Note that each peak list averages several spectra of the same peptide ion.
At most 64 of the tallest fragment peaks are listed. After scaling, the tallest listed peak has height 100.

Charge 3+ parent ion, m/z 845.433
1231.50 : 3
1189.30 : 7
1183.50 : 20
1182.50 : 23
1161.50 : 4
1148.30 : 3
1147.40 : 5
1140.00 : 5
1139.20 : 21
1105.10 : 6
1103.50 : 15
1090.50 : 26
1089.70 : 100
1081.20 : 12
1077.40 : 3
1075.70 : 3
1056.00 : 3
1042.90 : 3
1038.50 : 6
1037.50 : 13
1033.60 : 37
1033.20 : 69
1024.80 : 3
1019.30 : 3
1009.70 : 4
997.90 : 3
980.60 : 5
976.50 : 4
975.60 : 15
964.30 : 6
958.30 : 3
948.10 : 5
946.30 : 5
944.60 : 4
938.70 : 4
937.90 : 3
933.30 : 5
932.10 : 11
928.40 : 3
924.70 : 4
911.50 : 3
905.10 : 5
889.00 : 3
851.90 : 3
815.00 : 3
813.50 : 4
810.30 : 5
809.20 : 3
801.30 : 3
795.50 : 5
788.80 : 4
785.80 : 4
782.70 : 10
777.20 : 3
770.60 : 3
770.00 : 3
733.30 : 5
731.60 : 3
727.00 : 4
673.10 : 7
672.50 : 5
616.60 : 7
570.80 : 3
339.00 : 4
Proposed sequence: GLSVIDSYEILLGHPLDEAAYMK
Posterior probability: 0.99
Modifications: none; Backbone bonds with an ion: 9 of 22; Source protein: Farnesyl pyrophosphate synthase (fps1, O14230); Position in protein: 54-76; Protein's organism: Schizosaccharomyces pombe
Marked peaks:
- y(9), 1037.50
- y(11), 1231.50
- y(16)^2, 932.10
- y(17)^2, 975.60
- y(18)^2, 1033.20
- y(19)^2, 1089.70
- y(20)^2, 1139.20
- y(21)^2, 1182.50
- b(10), 1077.40
- y(9)+i, 1038.50

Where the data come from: The sample is from Schizosaccharomyces pombe. These are CID spectra. Low-resolution MS/MS; allow 0.5 m/z on fragment masses.